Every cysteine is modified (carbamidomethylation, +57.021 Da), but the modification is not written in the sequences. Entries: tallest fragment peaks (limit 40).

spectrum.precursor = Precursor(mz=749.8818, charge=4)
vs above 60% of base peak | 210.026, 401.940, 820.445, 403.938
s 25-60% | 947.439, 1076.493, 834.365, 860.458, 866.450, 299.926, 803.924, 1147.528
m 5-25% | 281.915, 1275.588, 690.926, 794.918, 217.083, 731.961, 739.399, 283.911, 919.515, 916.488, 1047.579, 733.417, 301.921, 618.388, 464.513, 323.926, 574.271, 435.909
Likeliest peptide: DSSTRASELEAQLESSKQQVSDLSASLK picked at isotope +2
Conf.: very likely, 90%
Mods: none; Chemical formula: C122H208N36O51; Monoisotopic mass: 2993.4789 Da; Matched intensity: 49%; Bonds covered: 12 of 27
Fragment matches: 217.083: int SE; 574.271: b11^2; 618.388: y6; 733.417: y7; 739.399: y14^2; 794.918: y15-H2O^2; 803.924: y15^2; 820.445: y8; 834.365: b8; 860.458: y16^2; 919.515: y9; 947.439: b9; 1047.579: y10; 1076.493: b10; 1147.528: b11; 1275.588: b12

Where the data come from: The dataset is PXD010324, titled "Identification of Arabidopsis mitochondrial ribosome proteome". The sample material stems from Arabidopsis thaliana. Proteolysis was carried out with trypsin. Acquisition instrument: Q Exactive.